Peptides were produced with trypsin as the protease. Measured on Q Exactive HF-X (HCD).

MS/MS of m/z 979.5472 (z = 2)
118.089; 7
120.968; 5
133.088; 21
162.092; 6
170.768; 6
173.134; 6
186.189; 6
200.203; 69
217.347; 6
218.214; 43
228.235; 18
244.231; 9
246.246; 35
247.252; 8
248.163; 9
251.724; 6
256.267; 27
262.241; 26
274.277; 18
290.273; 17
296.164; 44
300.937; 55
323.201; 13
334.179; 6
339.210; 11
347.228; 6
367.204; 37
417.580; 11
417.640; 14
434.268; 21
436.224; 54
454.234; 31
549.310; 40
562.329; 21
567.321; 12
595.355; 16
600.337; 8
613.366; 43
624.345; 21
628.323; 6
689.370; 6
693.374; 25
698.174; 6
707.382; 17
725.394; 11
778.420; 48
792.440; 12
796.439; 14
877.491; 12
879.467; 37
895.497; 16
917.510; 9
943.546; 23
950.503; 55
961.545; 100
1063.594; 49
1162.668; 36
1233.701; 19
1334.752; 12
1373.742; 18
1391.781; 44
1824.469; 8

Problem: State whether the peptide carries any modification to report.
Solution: Yes: cyclisation to pyroglutamate on the N-terminus.

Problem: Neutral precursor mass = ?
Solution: 1957.080 Da, where the mass equals 2 times (m/z − 1.00728).

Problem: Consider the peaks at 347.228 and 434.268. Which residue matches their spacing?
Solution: Gap of 87.040 observed, consistent with residue mass 87.032 for serine (S).

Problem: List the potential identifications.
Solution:
* (-17.03)-QIAASLGTAVLASVMQSVTK	high

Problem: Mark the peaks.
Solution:
* 248.163 = y2
* 296.164 = b3
* 339.210 = a4
* 347.228 = y3
* 367.204 = b4
* 434.268 = y4
* 436.224 = b5-18
* 454.234 = b5
* 549.310 = b6-18
* 562.329 = y5
* 567.321 = b6
* 624.345 = b7
* 693.374 = y6
* 707.382 = b8-18
* 725.394 = b8
* 778.420 = b9-18
* 792.440 = y7
* 796.439 = y16^2+
* 877.491 = b10-18
* 879.467 = y8
* 895.497 = b10
* 950.503 = y9
* 1063.594 = y10
* 1162.668 = y11
* 1233.701 = y12
* 1334.752 = y13
* 1373.742 = y14-18
* 1391.781 = y14

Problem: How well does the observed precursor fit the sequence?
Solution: +12.5 ppm, based on a calculated m/z of 979.5350.

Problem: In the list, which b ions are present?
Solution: b3, b4, b5, b6, b7, b8 and b10.

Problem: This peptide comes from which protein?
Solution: Multidrug efflux MFS transporter (KII88_06715, A0AB35G0D0, Leuconostoc gelidum), residues 419 to 438 (shared; other genes: 1).